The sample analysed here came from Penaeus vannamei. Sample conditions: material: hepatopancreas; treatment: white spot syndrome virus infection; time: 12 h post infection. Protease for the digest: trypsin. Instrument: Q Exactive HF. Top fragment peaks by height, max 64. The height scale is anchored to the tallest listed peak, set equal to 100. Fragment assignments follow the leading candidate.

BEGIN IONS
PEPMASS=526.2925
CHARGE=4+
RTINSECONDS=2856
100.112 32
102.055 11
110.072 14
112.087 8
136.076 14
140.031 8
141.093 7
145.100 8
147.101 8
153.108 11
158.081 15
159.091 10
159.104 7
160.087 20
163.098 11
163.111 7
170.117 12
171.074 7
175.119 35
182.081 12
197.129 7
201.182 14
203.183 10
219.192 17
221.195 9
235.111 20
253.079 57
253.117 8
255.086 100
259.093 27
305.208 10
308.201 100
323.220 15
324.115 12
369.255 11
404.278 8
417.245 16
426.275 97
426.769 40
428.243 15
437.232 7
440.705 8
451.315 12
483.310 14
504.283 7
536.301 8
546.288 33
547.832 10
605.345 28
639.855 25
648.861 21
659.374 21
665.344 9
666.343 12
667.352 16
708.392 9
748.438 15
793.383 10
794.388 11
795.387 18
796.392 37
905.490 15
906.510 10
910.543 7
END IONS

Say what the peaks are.
immonium E at 102.055, immonium R-NH3 at 112.087, y1 at 175.119, whole tag at 305.208, b1++ at 369.255, y3 at 417.245, b2++ at 426.769, b3++ at 483.310, y4 at 546.288, b4++ at 547.832, b5++ at 605.345, b6-H2O++ at 639.855, b6++ at 648.861, y5 at 659.374

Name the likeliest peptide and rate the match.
{"(itraq8)-K(itraq8)DLEDSFLELER": 0.99}

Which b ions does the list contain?
b1, b2, b3, b4, b5 and b6.